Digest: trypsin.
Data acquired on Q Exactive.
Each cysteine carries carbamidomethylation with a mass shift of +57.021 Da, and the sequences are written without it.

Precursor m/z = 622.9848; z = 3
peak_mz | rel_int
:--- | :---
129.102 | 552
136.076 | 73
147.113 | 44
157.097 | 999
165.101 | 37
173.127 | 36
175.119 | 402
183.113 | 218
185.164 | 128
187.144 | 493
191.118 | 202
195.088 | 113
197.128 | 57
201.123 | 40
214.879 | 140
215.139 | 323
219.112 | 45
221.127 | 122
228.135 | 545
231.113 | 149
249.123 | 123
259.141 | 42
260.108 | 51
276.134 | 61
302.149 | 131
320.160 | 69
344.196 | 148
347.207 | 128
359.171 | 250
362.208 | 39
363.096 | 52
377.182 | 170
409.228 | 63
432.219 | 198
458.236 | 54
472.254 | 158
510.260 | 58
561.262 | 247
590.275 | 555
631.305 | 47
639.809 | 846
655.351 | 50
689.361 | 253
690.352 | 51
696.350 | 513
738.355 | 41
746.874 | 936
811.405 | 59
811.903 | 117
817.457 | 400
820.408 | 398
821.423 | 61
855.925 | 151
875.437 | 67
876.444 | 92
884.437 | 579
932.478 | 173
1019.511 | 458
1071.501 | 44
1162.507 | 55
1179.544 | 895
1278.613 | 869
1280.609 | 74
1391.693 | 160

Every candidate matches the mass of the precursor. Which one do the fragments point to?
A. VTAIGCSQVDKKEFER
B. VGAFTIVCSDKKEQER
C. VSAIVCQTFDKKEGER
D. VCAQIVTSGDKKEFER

B fits best. Matching the b and y ions to the spectrum gives 3 for A, 21 for B, 3 for C and 3 for D.

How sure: 99%
Fragment assignments:
175.119 y1
432.219 y3
561.262 y4
689.361 y5
817.457 y6
409.228 y6++
932.478 y7
1019.511 y8
510.260 y8++
1179.544 y9
590.275 y9++
1278.613 y10
639.809 y10++
1391.693 y11
696.350 y11++
746.874 y12++
820.408 y13++
855.925 y14++
884.437 y15++
157.097 b2
228.135 b3
1162.507 y9-NH3
738.355 y12-NH3++
811.405 y13-H2O++
811.903 y13-NH3++
875.437 y15-H2O++
458.236 b5-H2O
129.102 a2
187.144 TI-CO internal
191.118 AF-CO internal
197.128 TI-H2O internal
215.139 TI internal
219.112 AF internal
221.127 FT-CO internal
231.113 FT-H2O internal
249.123 FT internal
260.108 VC internal
276.134 GAF internal
302.149 AFT-H2O internal
320.160 AFT internal
344.196 FTI-H2O internal
362.208 FTI internal
363.096 CSD internal
377.182 GAFT internal